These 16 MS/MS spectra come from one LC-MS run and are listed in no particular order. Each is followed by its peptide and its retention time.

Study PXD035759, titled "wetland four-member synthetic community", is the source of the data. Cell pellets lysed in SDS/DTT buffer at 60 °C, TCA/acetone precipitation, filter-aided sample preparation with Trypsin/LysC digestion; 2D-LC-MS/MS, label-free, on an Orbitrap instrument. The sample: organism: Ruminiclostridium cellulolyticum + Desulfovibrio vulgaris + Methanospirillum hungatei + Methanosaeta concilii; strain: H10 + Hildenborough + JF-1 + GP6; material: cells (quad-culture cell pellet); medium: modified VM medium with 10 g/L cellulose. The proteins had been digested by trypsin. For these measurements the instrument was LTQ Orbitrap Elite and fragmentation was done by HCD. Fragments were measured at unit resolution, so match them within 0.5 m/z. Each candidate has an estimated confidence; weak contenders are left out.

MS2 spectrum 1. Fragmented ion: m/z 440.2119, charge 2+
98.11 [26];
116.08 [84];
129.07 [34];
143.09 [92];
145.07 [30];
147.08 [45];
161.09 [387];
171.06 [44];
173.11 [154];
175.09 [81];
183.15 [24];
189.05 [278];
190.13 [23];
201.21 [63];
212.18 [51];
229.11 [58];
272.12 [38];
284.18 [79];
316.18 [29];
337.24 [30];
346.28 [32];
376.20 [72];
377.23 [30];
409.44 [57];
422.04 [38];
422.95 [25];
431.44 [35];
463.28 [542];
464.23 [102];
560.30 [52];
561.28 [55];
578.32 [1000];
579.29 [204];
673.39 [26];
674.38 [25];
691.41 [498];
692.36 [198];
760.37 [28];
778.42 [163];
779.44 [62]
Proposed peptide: TSIDSSNR
Confidence: 0.99
Close rivals: none
Ions assigned:
161.09: a2
171.06: b2-H2O
175.09: y1
189.05: b2
272.12: y2-NH3
284.18: b3-H2O
346.28: y6²⁺
376.20: y3
431.44: p-H2O²⁺
463.28: y4
464.23: y4 M+1
560.30: y5-H2O
561.28: y5-NH3
578.32: y5
579.29: y5 M+1
673.39: y6-H2O
691.41: y6
692.36: y6 M+1
760.37: y7-H2O
778.42: y7
779.44: y7 M+1
Retention time: 8.9 min

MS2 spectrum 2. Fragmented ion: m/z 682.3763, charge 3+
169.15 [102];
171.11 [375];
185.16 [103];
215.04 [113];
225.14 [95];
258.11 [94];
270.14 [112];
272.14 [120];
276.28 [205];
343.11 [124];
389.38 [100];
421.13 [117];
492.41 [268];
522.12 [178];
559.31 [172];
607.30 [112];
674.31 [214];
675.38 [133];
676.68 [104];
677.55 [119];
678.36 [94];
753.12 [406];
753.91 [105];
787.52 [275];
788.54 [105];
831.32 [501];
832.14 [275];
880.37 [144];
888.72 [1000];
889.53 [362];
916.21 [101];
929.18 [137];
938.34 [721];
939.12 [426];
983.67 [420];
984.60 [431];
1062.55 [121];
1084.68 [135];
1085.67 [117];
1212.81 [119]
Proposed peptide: GIVDGVYEKTPVLDGIIEK
Confidence: 0.99
Close rivals: none
Ions assigned:
171.11: b2
258.11: y2-H2O
270.14: b3
276.28: y2
389.38: y3
492.41: y9²⁺
559.31: y5
607.30: y11²⁺
674.31: y6
676.68: p-H2O³⁺
677.55: b13-H2O²⁺
753.12: y13²⁺
787.52: y7
788.54: y7 M+1
831.32: y15²⁺
888.72: y16²⁺
929.18: y17-H2O²⁺
938.34: y17²⁺
983.67: y9
1062.55: b10
1084.68: y10
1085.67: y10 M+1
1212.81: y11
Retention time: 49.7 min

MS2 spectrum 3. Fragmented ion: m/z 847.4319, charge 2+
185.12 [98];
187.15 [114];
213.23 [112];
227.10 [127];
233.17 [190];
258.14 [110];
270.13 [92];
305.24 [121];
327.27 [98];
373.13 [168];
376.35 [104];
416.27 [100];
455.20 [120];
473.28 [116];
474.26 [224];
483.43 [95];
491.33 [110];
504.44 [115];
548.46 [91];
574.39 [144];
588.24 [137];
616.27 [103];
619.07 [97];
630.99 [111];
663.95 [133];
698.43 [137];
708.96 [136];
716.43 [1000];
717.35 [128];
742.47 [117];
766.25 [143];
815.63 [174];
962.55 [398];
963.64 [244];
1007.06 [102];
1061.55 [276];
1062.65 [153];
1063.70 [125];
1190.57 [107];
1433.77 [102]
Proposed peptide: FLDQEVFVPAGWTGK
Confidence: 0.99
Close rivals: none
Ions assigned:
187.15: y2-NH3
233.17: a2
305.24: y3
376.35: b3
473.28: y4-H2O
474.26: y4-NH3
491.33: y4
548.46: y5
616.27: b5-NH3
698.43: y7-H2O
716.43: y7
717.35: y7 M+1
815.63: y8
962.55: y9
963.64: y9 M+1
1061.55: y10
1062.65: y10 M+1
1190.57: y11
1433.77: y13
Retention time: 50.3 min

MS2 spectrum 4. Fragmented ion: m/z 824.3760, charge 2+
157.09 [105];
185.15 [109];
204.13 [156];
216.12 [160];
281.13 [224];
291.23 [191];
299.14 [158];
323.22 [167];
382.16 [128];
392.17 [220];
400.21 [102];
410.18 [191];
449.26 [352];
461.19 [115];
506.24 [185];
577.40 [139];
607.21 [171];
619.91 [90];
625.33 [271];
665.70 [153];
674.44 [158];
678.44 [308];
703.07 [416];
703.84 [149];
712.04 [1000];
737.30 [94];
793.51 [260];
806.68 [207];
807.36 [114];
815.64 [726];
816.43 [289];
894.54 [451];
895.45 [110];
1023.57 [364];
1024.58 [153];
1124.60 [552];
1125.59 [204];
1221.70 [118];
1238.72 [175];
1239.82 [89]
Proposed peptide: (-17.03)-QNPSNTETDTKGTSKG
Confidence: 0.99
Close rivals: none
Ions assigned:
204.13: y2
291.23: y3
323.22: b3
382.16: a4
392.17: b4-H2O
410.18: b4
449.26: y5
506.24: b5-H2O
577.40: y6
607.21: b6-H2O
619.91: y12²⁺ or b12-H2O²⁺
625.33: b6
678.44: y7
703.07: y14-H2O²⁺
712.04: y14²⁺
737.30: b7-NH3
793.51: y8
815.64: p-H2O²⁺
894.54: y9
895.45: y9 M+1
1023.57: y10
1024.58: y10 M+1
1124.60: y11
1125.59: y11 M+1
1221.70: y12-NH3
1238.72: y12
1239.82: y12 M+1
Retention time: 10.1 min

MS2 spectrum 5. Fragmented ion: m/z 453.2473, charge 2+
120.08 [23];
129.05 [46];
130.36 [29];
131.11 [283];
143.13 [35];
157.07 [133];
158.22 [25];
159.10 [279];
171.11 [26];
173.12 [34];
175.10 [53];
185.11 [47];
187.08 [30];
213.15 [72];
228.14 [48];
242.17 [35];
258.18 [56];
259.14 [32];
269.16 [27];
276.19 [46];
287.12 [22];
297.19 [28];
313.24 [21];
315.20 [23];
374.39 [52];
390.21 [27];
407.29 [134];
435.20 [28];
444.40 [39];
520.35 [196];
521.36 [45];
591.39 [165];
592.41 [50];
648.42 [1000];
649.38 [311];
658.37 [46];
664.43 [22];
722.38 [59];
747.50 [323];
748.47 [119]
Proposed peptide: SAVGALMTR
Confidence: 0.99
Close rivals: none
Ions assigned:
131.11: a2
157.07: y1-H2O
159.10: b2
175.10: y1
276.19: y2
297.19: b4-H2O
315.20: b4
374.39: y7²⁺
390.21: y3-NH3
407.29: y3
444.40: p-H2O²⁺
520.35: y4
521.36: y4 M+1
591.39: y5
592.41: y5 M+1
648.42: y6
649.38: y6 M+1
747.50: y7
748.47: y7 M+1
Retention time: 21.0 min

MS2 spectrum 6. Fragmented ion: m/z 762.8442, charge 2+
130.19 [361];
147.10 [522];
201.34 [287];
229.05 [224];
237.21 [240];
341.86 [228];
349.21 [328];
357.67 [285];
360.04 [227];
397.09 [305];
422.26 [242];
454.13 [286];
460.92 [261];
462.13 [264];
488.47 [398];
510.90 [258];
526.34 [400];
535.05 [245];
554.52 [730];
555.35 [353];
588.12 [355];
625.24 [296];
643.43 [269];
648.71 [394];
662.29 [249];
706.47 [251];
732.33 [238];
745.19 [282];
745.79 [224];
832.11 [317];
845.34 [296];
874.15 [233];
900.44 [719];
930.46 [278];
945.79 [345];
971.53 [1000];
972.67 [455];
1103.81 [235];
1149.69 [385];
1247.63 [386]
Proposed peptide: LDTSHAGTFMDAMK
Confidence: 0.99
Close rivals: none
Ions assigned:
147.10: y1
201.34: a2
229.05: b2
341.86: b7²⁺
349.21: y3
422.26: y7²⁺
526.34: a5
625.24: b6
648.71: y12²⁺
706.47: y13²⁺
900.44: y8
930.46: b9
971.53: y9
972.67: y9 M+1
1247.63: b12
Retention time: 31.7 min

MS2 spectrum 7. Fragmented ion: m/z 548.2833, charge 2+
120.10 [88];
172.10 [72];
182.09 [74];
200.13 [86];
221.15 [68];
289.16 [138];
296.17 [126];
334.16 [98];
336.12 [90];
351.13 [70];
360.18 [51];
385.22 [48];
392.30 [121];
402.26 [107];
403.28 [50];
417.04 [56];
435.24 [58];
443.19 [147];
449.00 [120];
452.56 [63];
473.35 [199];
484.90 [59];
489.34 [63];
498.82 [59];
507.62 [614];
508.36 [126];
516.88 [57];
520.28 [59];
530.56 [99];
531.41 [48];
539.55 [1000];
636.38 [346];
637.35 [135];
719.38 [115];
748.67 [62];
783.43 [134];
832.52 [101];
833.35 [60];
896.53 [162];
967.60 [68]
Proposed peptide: QALM(+15.99)YALNR
Confidence: 0.99
Close rivals: none
Ions assigned:
172.10: a2
182.09: b2-H2O
200.13: b2
289.16: y2
296.17: b3-NH3
385.22: y3-NH3
392.30: y6²⁺
402.26: y3
443.19: b4-NH3
449.00: y7²⁺
473.35: y4
539.55: p-H2O²⁺
636.38: y5
637.35: y5 M+1
783.43: y6
896.53: y7
967.60: y8
Retention time: 22.0 min

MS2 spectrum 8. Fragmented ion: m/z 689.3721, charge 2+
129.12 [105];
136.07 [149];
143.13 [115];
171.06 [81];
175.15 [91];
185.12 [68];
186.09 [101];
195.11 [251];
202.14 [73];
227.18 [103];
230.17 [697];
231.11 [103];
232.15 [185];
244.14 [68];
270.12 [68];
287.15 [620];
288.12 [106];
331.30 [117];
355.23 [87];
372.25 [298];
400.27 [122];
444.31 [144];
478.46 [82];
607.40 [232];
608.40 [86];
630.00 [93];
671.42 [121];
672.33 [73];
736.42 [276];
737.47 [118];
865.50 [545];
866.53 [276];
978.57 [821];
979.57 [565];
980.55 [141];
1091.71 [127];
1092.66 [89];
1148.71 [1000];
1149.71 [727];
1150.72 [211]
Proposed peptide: TQGILEEYLVGR
Confidence: 0.99
Close rivals: none
Ions assigned:
136.07: imm(Y)
175.15: y1
202.14: a2
230.17: b2
232.15: y2
270.12: b3-NH3
287.15: b3
331.30: y3
372.25: a4
400.27: b4
444.31: y4
607.40: y5
608.40: y5 M+1
630.00: y11-H2O²⁺
736.42: y6
737.47: y6 M+1
865.50: y7
866.53: y7 M+1
978.57: y8
979.57: y8 M+1
1091.71: y9
1092.66: y9 M+1
1148.71: y10
1149.71: y10 M+1
Retention time: 45.3 min

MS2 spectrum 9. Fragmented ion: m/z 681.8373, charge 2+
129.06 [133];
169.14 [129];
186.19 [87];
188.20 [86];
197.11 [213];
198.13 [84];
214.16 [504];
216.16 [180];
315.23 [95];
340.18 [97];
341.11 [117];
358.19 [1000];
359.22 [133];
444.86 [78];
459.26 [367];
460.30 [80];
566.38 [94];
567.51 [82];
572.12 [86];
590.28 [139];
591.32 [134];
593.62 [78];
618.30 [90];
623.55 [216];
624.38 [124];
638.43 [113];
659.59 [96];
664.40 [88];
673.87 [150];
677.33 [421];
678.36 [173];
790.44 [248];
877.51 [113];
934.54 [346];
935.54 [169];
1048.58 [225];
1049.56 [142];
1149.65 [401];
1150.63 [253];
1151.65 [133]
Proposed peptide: VNTNGSLSMTPNK
Confidence: 0.99
Close rivals: none
Ions assigned:
129.06: y1-H2O
186.19: a2
197.11: b2-NH3
214.16: b2
315.23: b3
340.18: y3-H2O
341.11: y3-NH3
358.19: y3
359.22: y3 M+1
459.26: y4
460.30: y4 M+1
566.38: y11-H2O²⁺
590.28: y5
677.33: y6
678.36: y6 M+1
790.44: y7
877.51: y8
934.54: y9
935.54: y9 M+1
1048.58: y10
1049.56: y10 M+1
1149.65: y11
1150.63: y11 M+1
Retention time: 16.6 min

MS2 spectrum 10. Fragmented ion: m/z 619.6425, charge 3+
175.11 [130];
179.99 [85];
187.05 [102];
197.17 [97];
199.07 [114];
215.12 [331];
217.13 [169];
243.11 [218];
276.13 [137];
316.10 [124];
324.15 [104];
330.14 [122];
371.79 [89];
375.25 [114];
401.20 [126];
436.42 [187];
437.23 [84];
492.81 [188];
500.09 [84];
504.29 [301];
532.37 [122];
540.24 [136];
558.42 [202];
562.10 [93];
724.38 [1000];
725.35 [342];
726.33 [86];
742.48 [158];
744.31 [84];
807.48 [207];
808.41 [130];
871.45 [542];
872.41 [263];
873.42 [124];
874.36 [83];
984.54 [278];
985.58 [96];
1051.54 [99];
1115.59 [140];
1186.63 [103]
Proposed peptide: ELVSEIAMLM(+15.99)GYEVTR
Confidence: 0.99
Close rivals: none
Ions assigned:
175.11: y1
215.12: a2
243.11: b2
276.13: y2
324.15: b3-H2O
375.25: y3
436.42: y7²⁺
492.81: y8²⁺
504.29: y4
540.24: b5-H2O
724.38: y6
725.35: y6 M+1
742.48: b7
871.45: y7
872.41: y7 M+1
984.54: y8
985.58: y8 M+1
1115.59: y9 or b10-H2O
1186.63: y10
Retention time: 50.7 min

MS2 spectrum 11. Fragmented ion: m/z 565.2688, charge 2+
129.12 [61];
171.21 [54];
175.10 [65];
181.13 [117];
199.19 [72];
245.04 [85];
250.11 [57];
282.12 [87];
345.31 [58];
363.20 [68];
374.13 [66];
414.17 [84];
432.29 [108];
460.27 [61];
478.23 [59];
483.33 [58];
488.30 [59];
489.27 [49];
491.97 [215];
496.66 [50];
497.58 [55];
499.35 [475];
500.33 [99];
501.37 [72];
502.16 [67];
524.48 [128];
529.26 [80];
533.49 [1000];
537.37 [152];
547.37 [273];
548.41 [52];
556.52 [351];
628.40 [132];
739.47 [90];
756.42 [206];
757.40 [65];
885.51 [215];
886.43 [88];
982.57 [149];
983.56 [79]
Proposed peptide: M(+15.99)PEQEPNIR
Confidence: 0.99
Close rivals: none
Ions assigned:
175.10: y1
245.04: b2
250.11: y4²⁺
374.13: b3
491.97: y8²⁺
499.35: y4
500.33: y4 M+1
556.52: p-H2O²⁺
628.40: y5
739.47: y6-NH3
756.42: y6
757.40: y6 M+1
885.51: y7
886.43: y7 M+1
982.57: y8
983.56: y8 M+1
Retention time: 12.3 min

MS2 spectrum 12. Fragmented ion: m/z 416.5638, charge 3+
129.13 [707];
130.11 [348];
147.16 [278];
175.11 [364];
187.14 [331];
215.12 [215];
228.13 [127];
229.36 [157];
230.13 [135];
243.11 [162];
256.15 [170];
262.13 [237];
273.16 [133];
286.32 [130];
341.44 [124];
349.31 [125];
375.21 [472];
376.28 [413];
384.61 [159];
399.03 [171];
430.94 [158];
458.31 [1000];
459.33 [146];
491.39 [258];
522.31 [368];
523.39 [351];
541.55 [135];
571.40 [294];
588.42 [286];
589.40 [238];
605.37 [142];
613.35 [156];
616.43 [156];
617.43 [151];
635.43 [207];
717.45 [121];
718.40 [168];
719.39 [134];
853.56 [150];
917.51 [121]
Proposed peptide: TTKGPQIM(+15.99)LSR
Confidence: 0.99
Close rivals: none
Ions assigned:
175.11: y1
243.11: b5²⁺
262.13: y2
349.31: y9³⁺
375.21: y3
430.94: y7²⁺
522.31: y4
613.35: b6
635.43: y5
917.51: y8
Retention time: 14.7 min

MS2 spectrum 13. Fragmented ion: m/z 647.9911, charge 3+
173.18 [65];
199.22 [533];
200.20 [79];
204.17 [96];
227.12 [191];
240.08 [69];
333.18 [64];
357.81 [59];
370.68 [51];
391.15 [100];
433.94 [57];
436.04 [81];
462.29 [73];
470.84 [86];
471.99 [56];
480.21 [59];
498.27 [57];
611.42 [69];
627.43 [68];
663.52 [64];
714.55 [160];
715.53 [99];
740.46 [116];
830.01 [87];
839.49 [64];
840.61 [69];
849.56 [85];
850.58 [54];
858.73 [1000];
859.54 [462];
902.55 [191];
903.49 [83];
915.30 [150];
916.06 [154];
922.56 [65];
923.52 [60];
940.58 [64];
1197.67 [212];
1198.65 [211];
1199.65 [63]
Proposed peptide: IIGGFEKPDSGDVFFEGK
Confidence: 0.99
Close rivals: none
Ions assigned:
199.22: a2
204.17: y2
227.12: b2
333.18: y3
462.29: y4-H2O
480.21: y4
627.43: y5
663.52: y12²⁺
830.01: y15²⁺
849.56: y16-H2O²⁺
858.73: y16²⁺
915.30: y17²⁺
940.58: b9-NH3
1197.67: y11
Retention time: 42.0 min

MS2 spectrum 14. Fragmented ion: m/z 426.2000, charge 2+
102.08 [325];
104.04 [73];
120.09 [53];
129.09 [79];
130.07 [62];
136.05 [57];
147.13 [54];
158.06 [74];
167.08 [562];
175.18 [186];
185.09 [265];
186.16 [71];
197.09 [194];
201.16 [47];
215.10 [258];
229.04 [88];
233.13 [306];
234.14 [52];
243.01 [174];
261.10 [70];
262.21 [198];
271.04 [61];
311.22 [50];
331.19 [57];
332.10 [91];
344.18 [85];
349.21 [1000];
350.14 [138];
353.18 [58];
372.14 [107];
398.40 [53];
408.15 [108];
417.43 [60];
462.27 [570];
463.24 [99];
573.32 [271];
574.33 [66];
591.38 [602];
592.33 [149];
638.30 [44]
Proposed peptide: EMEISSR
Confidence: 0.99
Close rivals: none
Ions assigned:
102.08: a1
104.04: imm(M)
158.06: y1-NH3
175.18: y1
233.13: a2
243.01: b2-H2O
261.10: b2
262.21: y2
331.19: y3-H2O
349.21: y3
350.14: y3 M+1
372.14: b3-H2O
417.43: p-H2O²⁺
462.27: y4
463.24: y4 M+1
573.32: y5-H2O
591.38: y5
592.33: y5 M+1
Retention time: 11.8 min

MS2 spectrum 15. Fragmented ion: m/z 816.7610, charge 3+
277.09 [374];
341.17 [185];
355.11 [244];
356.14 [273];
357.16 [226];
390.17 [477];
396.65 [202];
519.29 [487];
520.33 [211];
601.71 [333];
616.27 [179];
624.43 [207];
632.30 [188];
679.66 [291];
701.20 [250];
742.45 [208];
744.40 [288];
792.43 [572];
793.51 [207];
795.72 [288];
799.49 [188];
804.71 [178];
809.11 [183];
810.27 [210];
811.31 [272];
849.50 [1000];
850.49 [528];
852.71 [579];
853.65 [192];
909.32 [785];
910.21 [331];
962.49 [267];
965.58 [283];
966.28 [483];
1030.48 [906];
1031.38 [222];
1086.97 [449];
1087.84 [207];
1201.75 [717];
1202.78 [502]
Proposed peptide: M(+15.99)ELEIISTDKAPAAIGPYSQAVK
Confidence: 0.99
Close rivals: none
Ions assigned:
277.09: b2
390.17: b3
396.65: y7²⁺
519.29: b4
520.33: b4 M+1
601.71: y12²⁺
624.43: b11²⁺
632.30: b5
701.20: y14²⁺
792.43: y7
793.51: y7 M+1
809.11: y16²⁺
849.50: y8
850.49: y8 M+1
852.71: y17²⁺
909.32: y18²⁺
962.49: y9
965.58: y19²⁺
1030.48: b9-H2O or y20²⁺
1086.97: y21²⁺
1201.75: y12
1202.78: y12 M+1
Retention time: 40.3 min

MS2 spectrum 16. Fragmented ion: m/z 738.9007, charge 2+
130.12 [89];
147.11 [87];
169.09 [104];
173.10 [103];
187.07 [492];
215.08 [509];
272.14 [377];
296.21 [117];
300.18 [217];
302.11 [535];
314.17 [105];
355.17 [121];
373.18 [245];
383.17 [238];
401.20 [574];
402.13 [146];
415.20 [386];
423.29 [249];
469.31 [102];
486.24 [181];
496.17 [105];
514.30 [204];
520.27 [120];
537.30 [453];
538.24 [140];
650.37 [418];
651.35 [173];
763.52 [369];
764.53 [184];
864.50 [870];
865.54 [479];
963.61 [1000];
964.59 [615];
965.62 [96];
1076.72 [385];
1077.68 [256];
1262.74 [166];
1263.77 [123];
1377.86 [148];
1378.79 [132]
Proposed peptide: VDGEIVTLLNFEK
Confidence: 0.99
Close rivals: none
Ions assigned:
130.12: y1-NH3
147.11: y1
187.07: a2
215.08: b2
272.14: b3
373.18: a4
383.17: b4-H2O
401.20: b4
402.13: b4 M+1
423.29: y3
486.24: a5
496.17: b5-H2O
514.30: b5
520.27: y4-NH3
537.30: y4
538.24: y4 M+1
650.37: y5
651.35: y5 M+1
763.52: y6
764.53: y6 M+1
864.50: y7
865.54: y7 M+1
963.61: y8
964.59: y8 M+1
1076.72: y9
1077.68: y9 M+1
1262.74: y11
1263.77: y11 M+1
1377.86: y12
1378.79: y12 M+1
Retention time: 50.8 min